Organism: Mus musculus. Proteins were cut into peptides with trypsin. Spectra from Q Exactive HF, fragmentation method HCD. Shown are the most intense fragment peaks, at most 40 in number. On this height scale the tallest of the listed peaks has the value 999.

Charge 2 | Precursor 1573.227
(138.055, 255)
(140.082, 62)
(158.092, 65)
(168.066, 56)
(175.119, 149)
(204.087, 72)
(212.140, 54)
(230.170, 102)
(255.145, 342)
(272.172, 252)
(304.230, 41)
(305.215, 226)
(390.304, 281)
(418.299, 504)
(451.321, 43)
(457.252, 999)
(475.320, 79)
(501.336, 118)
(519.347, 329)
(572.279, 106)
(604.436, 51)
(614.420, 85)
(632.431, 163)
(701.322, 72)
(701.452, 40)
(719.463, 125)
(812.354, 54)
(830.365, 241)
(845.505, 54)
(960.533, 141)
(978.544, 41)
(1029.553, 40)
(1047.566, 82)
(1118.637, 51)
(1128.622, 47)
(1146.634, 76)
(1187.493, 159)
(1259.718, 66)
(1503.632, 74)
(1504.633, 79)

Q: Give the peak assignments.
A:
175.119 y1 +R
272.172 y2 +P
457.252 y4 +GQ
572.279 y5 +D
701.322 y6 +E
830.365 y7 +E
1187.493 y11
1503.632 y14 +TTN
418.299 b1 +[TMTpro]-L
519.347 b2 +T
632.431 b3 +L
719.463 b4 +S
978.544 b7 +GSD
158.092 y1-NH3
255.145 y2-NH3
812.354 y7-H2O
501.336 b2-H2O
614.420 b3-H2O
701.452 b4-H2O
845.505 b6-H2O
960.533 b7-H2O
1047.566 b8-H3PO4
1146.634 b9-H3PO4
1259.718 b10-H3PO4
390.304 a1
604.436 a3
305.215 whole tag
1504.633 y14 isotope

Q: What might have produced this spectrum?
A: [TMTpro]-LTLSGSDS[Phospho]VILGDTTNGANDEEDGQPR, 0.90; alternatively [TMTpro]-LTLSGS[Phospho]DSVILGDTTNGANDEEDGQPR, 0.10
The site of the modification is ambiguous.

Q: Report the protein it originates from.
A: Serine incorporator 3 (Serinc3, Q9QZI9), residues 364 to 390.

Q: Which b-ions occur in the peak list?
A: b1, b2, b3, b4 and b7.